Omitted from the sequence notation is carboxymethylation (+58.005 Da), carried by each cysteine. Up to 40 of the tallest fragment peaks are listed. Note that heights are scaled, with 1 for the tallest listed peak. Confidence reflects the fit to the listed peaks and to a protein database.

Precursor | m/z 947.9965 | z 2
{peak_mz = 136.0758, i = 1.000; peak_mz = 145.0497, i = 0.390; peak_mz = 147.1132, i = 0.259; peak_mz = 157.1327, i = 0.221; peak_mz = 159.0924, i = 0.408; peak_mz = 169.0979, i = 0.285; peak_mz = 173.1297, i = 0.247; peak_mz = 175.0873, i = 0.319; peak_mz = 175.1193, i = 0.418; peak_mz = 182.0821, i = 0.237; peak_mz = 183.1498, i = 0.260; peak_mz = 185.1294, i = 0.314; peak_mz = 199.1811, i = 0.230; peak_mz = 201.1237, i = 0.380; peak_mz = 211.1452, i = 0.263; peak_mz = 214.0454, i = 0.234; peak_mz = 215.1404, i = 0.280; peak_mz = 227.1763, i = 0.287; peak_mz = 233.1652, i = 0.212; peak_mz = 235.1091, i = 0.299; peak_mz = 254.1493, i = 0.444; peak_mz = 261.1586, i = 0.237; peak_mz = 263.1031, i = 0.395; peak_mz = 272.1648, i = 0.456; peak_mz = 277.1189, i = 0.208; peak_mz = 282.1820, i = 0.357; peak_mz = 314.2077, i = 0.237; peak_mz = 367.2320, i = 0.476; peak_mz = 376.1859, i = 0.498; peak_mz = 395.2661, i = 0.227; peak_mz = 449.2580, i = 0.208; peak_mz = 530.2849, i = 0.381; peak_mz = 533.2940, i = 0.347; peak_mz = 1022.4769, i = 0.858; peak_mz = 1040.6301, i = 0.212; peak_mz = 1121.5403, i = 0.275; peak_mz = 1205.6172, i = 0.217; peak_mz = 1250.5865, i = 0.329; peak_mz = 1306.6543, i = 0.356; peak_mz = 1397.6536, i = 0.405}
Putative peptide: ALSILFEVGAEENLDFK
Assignment confidence: very likely
Molecular formula: C87H135N19O28
Monoisotopic mass: 1893.9724 Da
Matched intensity: 35%
Bond coverage: 7 of 16
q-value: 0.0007
Protein: Receptor-type tyrosine-protein phosphatase zeta (PTPRZ1, A0A8I4A2K4)
Residues: 178-194
Taxon: Callithrix jacchus
Observed mass: 1893.978 Da
Order not fixed by the main ion series: A1-L2, G9-F16
Annotated peaks:
y1+: 147.1132
a2+: 157.1327
b2+: 185.1294
b3-H2O+: 254.1493
b3+: 272.1648
internal-LSI: 314.2077
b4-H2O+: 367.2320
internal-FEV: 376.1859
y9+: 1022.4769
y10+: 1121.5403
y11+: 1250.5865
y12+: 1397.6536

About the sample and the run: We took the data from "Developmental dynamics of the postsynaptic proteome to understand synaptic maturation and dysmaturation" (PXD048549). The study's record names Callithrix jacchus and Mus musculus. Postsynaptic density purified by differential and sucrose gradient centrifugation; reduction, carboxymethylation, desalting, trypsin digestion; nano-LC C18 250 min gradient on Q Exactive HF-X, positive mode, top-10 data-dependent acquisition, label-free quantification. Recorded for this sample: health: normal; time: adult; extract: postsynaptic density fraction. Digestion enzyme: trypsin. Measured on Q Exactive HF-X (HCD).